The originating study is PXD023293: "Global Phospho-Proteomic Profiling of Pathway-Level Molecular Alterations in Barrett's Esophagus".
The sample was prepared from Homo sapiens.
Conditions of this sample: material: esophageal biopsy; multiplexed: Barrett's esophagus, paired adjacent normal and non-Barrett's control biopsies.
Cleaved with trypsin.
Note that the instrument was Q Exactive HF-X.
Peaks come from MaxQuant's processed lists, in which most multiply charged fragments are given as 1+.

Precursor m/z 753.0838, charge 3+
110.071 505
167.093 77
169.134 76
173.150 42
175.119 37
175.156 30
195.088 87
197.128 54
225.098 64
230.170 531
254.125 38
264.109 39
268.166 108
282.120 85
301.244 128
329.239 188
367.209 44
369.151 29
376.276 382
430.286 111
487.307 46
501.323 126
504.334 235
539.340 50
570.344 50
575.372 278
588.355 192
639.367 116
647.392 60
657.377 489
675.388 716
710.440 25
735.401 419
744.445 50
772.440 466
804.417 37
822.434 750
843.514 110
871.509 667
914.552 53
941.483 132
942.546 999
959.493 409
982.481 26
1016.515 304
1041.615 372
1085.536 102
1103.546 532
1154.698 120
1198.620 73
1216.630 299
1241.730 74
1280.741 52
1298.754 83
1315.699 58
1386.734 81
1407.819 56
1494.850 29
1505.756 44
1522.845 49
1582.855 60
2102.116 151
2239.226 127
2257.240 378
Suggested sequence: (tmt)-VTASSPVAVLSGHSC(cam)AQK(tmt)
Confidence: 99%
Mods: a TMT 6/10/11-plex tag on the N-terminus, carbamidomethylation on C15 and a TMT 6/10/11-plex tag on K18 | Chemical formula: C91[13C]8H167N25[15N]2O30S | Error: -0.3 ppm | Intensity explained: 94% | Bond coverage: 17 of 17 | Protein: IgGFc-binding protein (FCGBP, Q9Y6R7) | Protein positions: 214-231 | Species: Homo sapiens | Neutral mass: 2256.230 Da | Residues whose order the peaks leave open: none
Peak labels: 110.07 -> Imm-H | 167.09 -> internal GH-28 | 169.13 -> internal PV-28 | 195.09 -> internal GH | 197.13 -> internal PV | 225.10 -> internal HS | 230.17 -> tag ion | 264.11 -> internal SGH-18 | 268.17 -> internal PVA | 282.12 -> internal SGH | 301.24 -> a1 | 329.24 -> b1 | 369.15 -> internal SGHS | 376.28 -> y1 | 430.29 -> b2 | 487.31 -> y2-17 | 501.32 -> b3 | 504.33 -> y2 | 570.34 -> b4-18 | 575.37 -> y3 | 588.36 -> b4 | 647.39 -> a5 | 657.38 -> b5-18 | 675.39 -> b5 | 735.40 -> y4 | 744.45 -> a6 | 772.44 -> b6 | 804.42 -> y5-18 | 822.43 -> y5 | 843.51 -> a7 | 871.51 -> b7 | 914.55 -> a8 | 941.48 -> b17^2+ | 942.55 -> b8 | 959.49 -> y6 | 1016.52 -> y7 | 1041.62 -> b9 | 1085.54 -> y8-18 | 1103.55 -> y8 | 1154.70 -> b10 | 1198.62 -> y9-18 | 1216.63 -> y9 | 1241.73 -> b11 | 1280.74 -> b12-18 | 1298.75 -> b12 | 1315.70 -> y10 | 1386.73 -> y11 | 1494.85 -> a14 | 1522.85 -> b14 | 1582.86 -> y13 | 2257.24 -> prec